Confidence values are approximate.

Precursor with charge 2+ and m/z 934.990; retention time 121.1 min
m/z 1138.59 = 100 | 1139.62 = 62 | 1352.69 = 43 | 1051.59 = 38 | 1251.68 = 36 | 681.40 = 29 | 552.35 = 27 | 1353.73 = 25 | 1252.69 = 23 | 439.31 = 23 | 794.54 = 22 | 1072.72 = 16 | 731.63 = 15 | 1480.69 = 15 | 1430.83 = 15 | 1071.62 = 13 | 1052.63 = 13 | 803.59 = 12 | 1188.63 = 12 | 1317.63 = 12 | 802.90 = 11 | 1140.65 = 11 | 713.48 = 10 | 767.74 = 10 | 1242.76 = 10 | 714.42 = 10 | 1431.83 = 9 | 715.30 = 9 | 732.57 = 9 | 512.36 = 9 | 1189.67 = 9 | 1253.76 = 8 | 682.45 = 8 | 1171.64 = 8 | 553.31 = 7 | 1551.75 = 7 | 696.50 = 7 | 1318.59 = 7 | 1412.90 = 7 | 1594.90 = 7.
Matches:
1. VFAAQTLSEQIELYEK (confidence 99%)
Molecular formula: C85H133N19O28
Share of listed intensity explained: 78%
Cleavages seen: 10 of 15
Protein match: Putative transferase (Bd3156, Q6MIJ9)
Protein positions: 158-173
Ions assigned: 439.31: y3, 552.35: y4, 553.31: y4 iso1, 681.40: y5, 682.45: y5 iso1, 713.48: b7-H2O, 794.54: y6, 1051.59: y8, 1052.63: y8 iso1, 1138.59: y9, 1139.62: y9 iso1, 1171.64: b11-NH3, 1188.63: b11, 1189.67: b11 iso1, 1251.68: y10, 1252.69: y10 iso1, 1317.63: b12, 1318.59: b12 iso1, 1352.69: y11, 1353.73: y11 iso1, 1412.90: b13-H2O, 1430.83: b13, 1431.83: b13 iso1, 1480.69: y12, 1551.75: y13

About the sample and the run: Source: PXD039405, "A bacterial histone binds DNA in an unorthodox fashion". Conditions of this sample: organism: Bdellovibrio bacteriovorus; material: cells; extract: sucrose gradient top fraction (soluble cytosolic proteins); method: LTQ Orbitrap Velos, CID, 120 min stepped gradient. The enzyme used for digestion was trypsin. Fragmentation: CID. The fragment scans are low resolution (about ±0.5 m/z).